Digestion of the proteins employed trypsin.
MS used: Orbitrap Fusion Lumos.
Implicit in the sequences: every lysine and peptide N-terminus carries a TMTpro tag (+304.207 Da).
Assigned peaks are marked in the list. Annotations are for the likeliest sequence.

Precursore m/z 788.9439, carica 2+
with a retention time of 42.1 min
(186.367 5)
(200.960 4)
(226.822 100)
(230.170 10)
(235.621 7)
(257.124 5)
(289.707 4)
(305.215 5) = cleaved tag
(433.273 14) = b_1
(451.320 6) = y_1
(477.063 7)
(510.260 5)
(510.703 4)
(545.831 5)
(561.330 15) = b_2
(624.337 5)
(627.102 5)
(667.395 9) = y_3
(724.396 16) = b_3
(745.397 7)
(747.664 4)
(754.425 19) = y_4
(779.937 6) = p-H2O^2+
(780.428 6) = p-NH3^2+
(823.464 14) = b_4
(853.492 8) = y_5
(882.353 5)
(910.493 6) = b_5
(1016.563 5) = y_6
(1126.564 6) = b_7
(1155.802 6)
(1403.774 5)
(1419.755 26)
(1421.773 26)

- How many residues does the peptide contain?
  8 residues.

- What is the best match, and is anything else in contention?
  {"QQYVSSEK": "99%"}

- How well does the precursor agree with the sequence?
  Calculated m/z 788.9450 implies an error of -1.3 ppm.

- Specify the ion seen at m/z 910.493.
  The ion b_5 accounts for m/z 910.493: the first 5 residues (QQYVS), charge 1+.

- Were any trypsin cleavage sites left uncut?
  Missed cleavages: none.

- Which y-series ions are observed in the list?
  y1, y3, y4, y5 and y6.